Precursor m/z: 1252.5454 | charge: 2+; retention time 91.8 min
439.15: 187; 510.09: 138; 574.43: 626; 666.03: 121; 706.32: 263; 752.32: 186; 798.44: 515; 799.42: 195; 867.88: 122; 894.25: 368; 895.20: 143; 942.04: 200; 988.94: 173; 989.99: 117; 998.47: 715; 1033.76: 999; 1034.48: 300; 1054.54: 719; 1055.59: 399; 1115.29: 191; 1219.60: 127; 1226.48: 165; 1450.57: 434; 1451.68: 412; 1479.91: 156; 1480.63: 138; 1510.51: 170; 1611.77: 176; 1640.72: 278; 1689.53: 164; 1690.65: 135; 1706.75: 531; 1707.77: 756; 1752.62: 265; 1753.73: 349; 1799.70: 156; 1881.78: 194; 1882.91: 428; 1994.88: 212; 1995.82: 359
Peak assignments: 439.15 y3, 510.09 y4, 706.32 b4, 752.32 y6, 894.25 b6, 895.20 b6 iso1, 1054.54 b7, 1055.59 b7 iso1, 1450.57 y12, 1451.68 y12 iso1, 1510.51 b11, 1752.62 b13, 1753.73 b13 iso1, 1881.78 b14, 1994.88 b15
Potential peptides: {"[+229.1629]-EEFASTC[+57.0215]PDDEEIELAYEQ": "fairly high"}
Mods: a TMT 6/10/11-plex tag on the N-terminus and carbamidomethylation on C7
Molecular formula: C104[13C]4H159N22[15N]O43S
Share of listed intensity explained: 36%
Bonds covered: 8 of 18
Protein's organism: Homo sapiens
Observed mass: 2503.076 Da
Specificity: one end was not made by the enzyme

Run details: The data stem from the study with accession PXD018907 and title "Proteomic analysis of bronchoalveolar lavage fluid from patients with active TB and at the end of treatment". The sample analysed here came from Homo sapiens. Sample details: material: bronchoalveolar lavage fluid supernatant; mixed groups: active TB pretreatment and end of treatment in one TMT set; extract: albumin and IgG depleted, C18 StageTip fractionated peptides; fraction: fraction 1. The peptides result from digestion with trypsin. Run on Orbitrap Fusion Lumos, fragmented with CID. Fragment m/z values are accurate only to about 0.5.